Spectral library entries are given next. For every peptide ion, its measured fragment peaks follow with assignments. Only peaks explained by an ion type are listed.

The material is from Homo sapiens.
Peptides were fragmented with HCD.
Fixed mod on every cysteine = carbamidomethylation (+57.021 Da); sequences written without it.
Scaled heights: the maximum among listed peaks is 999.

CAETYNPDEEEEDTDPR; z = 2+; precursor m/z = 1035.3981
[133.04, 33] a1
[136.08, 46] immonium Y
[175.12, 55] y1
[204.08, 133] a2
[213.09, 33] int(PD)
[232.07, 152] b2
[255.14, 34] y2-NH3
[265.12, 32] int(TY)
[272.17, 999] y2
[361.12, 145] b3
[444.15, 102] b4-H2O
[462.17, 61] b4
[488.25, 42] y4
[607.22, 28] b5-H2O
[732.32, 38] y6
[1331.53, 269] y11
[1445.56, 78] y12
[1608.64, 30] y13
Match confidence: near certain

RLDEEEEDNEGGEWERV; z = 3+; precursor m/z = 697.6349
[159.09, 172] immonium W
[187.07, 59] int(EG)
[226.08, 60] int(NE-H2O)
[230.08, 94] int(DN)
[244.09, 84] int(NE)
[274.19, 214] y2
[359.12, 64] int(EDN)
[385.22, 274] b3
[403.23, 219] y3
[514.26, 214] b4
[589.31, 529] y4
[615.31, 95] a5
[630.25, 104] b10^2
[643.30, 426] b5
[700.34, 65] y5-H2O
[718.35, 120] y5
[744.35, 116] a6
[754.34, 60] b6-H2O
[772.35, 500] b6
[775.37, 320] y6
[832.40, 999] y7
[873.39, 131] a7
[901.39, 284] b7
[943.43, 88] y8-H2O
[961.44, 198] y8
[998.40, 93] b8-H2O
[1016.42, 475] b8
[1075.48, 88] y9
[1130.46, 222] b9
Match confidence: near certain

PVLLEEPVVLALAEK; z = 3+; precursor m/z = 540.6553
[102.05, 237] immonium E
[129.10, 241] y1-H2O
[130.09, 166] y1-NH3
[147.11, 424] y1
[169.13, 497] a2
[185.13, 84] int(LA)
[197.13, 450] b2
[258.14, 134] y2-H2O
[276.15, 158] y2
[284.19, 76] int(VLA)
[310.21, 320] b3
[347.19, 337] y3
[423.29, 127] b4
[460.27, 317] y4
[470.30, 79] y9^2
[531.31, 656] y5
[552.33, 329] b5
[644.39, 806] y6
[681.38, 986] b6
[743.46, 999] y7
[778.43, 83] b7
[842.53, 128] y8
[877.50, 339] b8
Match confidence: near certain